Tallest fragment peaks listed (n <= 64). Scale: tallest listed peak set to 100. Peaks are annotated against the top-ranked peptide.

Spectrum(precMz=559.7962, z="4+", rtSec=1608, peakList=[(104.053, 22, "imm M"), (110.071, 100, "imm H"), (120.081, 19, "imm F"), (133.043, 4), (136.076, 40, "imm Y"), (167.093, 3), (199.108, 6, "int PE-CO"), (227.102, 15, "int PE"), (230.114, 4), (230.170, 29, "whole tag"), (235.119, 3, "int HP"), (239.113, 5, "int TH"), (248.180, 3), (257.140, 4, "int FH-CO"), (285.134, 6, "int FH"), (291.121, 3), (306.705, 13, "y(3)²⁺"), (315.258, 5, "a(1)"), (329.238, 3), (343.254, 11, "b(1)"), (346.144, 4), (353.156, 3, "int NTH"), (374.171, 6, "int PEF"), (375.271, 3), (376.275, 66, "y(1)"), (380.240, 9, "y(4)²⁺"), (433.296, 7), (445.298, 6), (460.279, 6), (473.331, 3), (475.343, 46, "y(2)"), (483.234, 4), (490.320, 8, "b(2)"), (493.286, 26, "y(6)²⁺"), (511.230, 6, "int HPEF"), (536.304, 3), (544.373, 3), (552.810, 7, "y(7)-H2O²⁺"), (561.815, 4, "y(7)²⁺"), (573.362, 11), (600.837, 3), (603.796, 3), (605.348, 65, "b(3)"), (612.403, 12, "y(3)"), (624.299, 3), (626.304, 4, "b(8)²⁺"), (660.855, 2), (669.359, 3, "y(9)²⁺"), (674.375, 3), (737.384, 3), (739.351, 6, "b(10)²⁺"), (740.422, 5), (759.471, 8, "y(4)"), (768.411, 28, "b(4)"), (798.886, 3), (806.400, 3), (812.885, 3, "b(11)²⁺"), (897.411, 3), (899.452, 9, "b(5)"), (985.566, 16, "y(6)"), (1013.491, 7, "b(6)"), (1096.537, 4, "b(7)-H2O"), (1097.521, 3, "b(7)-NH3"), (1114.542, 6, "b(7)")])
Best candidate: [+229.1629]-LFDYMNTHPEFHVK[+229.1629] 99%
Precursor error: +0.2 ppm | Bond coverage: 12 of 13 | From protein: Alpha-mannosidase (MAN2A1, A0A8V0Y7C8) | Protein positions: 447-460 | Taxon: Gallus gallus | Observed mass: 2235.156 Da | Order not shown by the fragments: P9-E10

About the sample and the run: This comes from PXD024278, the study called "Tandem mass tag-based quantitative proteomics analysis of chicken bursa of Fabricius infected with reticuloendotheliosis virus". Material from Gallus gallus was analysed. Digestion was done with trypsin. Precursors were fragmented using HCD; instrument: Q Exactive Plus.